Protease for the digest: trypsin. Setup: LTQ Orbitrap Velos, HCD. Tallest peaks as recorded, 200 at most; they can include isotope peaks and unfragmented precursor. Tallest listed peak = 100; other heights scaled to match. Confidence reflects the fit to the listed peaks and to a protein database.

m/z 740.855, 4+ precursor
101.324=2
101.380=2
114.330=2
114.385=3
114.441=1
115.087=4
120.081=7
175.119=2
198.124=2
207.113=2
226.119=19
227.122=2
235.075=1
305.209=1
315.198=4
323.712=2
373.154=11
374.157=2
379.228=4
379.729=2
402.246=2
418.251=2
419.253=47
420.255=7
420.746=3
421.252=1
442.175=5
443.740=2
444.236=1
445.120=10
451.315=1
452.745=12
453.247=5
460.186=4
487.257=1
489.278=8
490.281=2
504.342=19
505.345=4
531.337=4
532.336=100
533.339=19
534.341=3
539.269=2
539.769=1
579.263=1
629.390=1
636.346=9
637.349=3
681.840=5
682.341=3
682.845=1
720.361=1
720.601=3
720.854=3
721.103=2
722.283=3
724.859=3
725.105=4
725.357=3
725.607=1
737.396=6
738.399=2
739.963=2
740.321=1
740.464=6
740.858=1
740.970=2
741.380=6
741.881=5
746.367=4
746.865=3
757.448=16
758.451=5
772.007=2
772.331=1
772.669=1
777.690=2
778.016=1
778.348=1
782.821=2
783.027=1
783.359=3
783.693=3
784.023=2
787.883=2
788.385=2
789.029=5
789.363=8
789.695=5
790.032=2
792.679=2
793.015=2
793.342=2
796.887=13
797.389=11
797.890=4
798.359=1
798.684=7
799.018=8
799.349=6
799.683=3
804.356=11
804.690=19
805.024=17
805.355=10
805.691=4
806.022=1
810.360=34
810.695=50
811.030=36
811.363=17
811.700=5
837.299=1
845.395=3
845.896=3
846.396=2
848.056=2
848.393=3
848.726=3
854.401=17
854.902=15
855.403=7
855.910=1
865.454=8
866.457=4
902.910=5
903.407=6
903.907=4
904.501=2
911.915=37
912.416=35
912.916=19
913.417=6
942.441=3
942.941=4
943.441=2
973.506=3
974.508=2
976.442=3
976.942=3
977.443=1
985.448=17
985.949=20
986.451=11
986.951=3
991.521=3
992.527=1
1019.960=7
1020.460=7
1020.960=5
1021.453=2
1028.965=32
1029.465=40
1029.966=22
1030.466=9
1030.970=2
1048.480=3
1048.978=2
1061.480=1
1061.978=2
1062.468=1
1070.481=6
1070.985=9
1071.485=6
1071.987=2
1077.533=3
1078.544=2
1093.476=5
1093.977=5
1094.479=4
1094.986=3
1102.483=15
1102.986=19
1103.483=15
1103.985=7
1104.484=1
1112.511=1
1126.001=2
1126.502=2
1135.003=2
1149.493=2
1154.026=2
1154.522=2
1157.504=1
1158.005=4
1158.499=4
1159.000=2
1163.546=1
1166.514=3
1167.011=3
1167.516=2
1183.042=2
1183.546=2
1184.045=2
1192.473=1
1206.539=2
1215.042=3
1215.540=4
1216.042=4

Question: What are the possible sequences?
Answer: (+304.21)-NIPQM(+15.99)SFDDTEREPDQTFSLNR
Reliability: 99%

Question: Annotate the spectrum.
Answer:
175.119,y1
198.124,internal PQ-CO
226.119,internal PQ
227.122,internal PQ 13C
235.075,internal M(+15.99)S
305.209,intact tag
373.154,internal PQM(+15.99)
374.157,internal PQM(+15.99) 13C
402.246,y3
419.253,b1
420.255,b1 13C
421.252,b1 13C2
460.186,internal PQM(+15.99)S
489.278,y4
490.281,y4 13C
504.342,a2
505.345,a2 13C
532.336,b2
533.339,b2 13C
534.341,b2 13C2
539.269,y9²⁺
539.769,y9²⁺ 13C
629.390,b3
636.346,y5
637.349,y5 13C
681.840,y11²⁺
682.341,y11²⁺ 13C
682.845,y11²⁺ 13C2
720.361,y6-NH3
722.283,internal PQM(+15.99)SFD
724.859,precursor-CH4SO⁴⁺
725.105,precursor-CH4SO⁴⁺ 13C
725.357,precursor-CH4SO⁴⁺ 13C2
725.607,precursor-CH4SO⁴⁺ 13C3
737.396,y6
738.399,y6 13C
740.858,precursor⁴⁺
746.367,y12²⁺
746.865,y12²⁺ 13C
757.448,b4
758.451,b4 13C
787.883,y13-H2O²⁺
788.385,y13-H2O²⁺ 13C
796.887,y13²⁺
797.389,y13²⁺ 13C
797.890,y13²⁺ 13C2
810.360,y20³⁺
810.695,y20³⁺ 13C
811.030,y20³⁺ 13C2
811.363,y20³⁺ 13C3
845.395,y14-H2O²⁺
845.896,y14-H2O²⁺ 13C
846.396,y14-H2O²⁺ 13C2
848.056,y21³⁺
848.393,y21³⁺ 13C
848.726,y21³⁺ 13C2
854.401,y14²⁺
854.902,y14²⁺ 13C
855.403,y14²⁺ 13C2
855.910,y14²⁺ 13C3
865.454,y7
866.457,y7 13C
902.910,y15-H2O²⁺
903.407,y15-H2O²⁺ 13C
903.907,y15-H2O²⁺ 13C2
911.915,y15²⁺
912.416,y15²⁺ 13C
912.916,y15²⁺ 13C2
913.417,y15²⁺ 13C3
942.441,b13²⁺
942.941,b13²⁺ 13C
943.441,b13²⁺ 13C2
973.506,b6-H2O
974.508,b6-H2O 13C
976.442,y16-H2O²⁺
976.942,y16-H2O²⁺ 13C
977.443,y16-H2O²⁺ 13C2
985.448,y16²⁺
985.949,y16²⁺ 13C
986.451,y16²⁺ 13C2
986.951,y16²⁺ 13C3
991.521,b6
992.527,b6 13C
1019.960,y17-H2O²⁺
1020.460,y17-H2O²⁺ 13C
1020.960,y17-H2O²⁺ 13C2
1021.453,y17-H2O²⁺ 13C3
1028.965,y17²⁺
1029.465,y17²⁺ 13C
1029.966,y17²⁺ 13C2
1030.466,y17²⁺ 13C3
1048.480,b15²⁺
1048.978,b15²⁺ 13C
1070.481,y18-CH4SO²⁺
1070.985,y18-CH4SO²⁺ 13C
1071.485,y18-CH4SO²⁺ 13C2
1071.987,y18-CH4SO²⁺ 13C3
1077.533,y9
1078.544,y9 13C
1093.476,y18-H2O²⁺
1093.977,y18-H2O²⁺ 13C
1094.479,y18-H2O²⁺ 13C2
1094.986,y18-H2O²⁺ 13C3
1102.483,y18²⁺
1102.986,y18²⁺ 13C
1103.483,y18²⁺ 13C2
1103.985,y18²⁺ 13C3
1112.511,b16²⁺
1154.026,b17-H2O²⁺
1154.522,b17-H2O²⁺ 13C
1157.504,y19-H2O²⁺
1158.005,y19-NH3²⁺
1158.499,y19-NH3²⁺ 13C
1159.000,y19-NH3²⁺ 13C2
1166.514,y19²⁺
1167.011,y19²⁺ 13C
1167.516,y19²⁺ 13C2
1183.042,y20-CH4SO²⁺
1183.546,y20-CH4SO²⁺ 13C
1184.045,y20-CH4SO²⁺ 13C2
1215.042,y20²⁺
1215.540,y20²⁺ 13C
1216.042,y20²⁺ 13C2

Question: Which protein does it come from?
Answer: PITH domain-containing protein 1 (Pithd1, A0A8I6AJ04, Rattus norvegicus), residues 153 to 174.

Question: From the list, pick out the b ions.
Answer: b1, b2, b3, b4, b6, b13, b15 and b16.

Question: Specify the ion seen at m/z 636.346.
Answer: Peak m/z 636.346 -> y5: the last 5 residues (FSLNR), charge 1+.

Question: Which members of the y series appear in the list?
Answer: y1, y3, y4, y5, y6, y7, y9, y11, y12, y13, y14, y15, y16, y17, y18, y19, y20 and y21.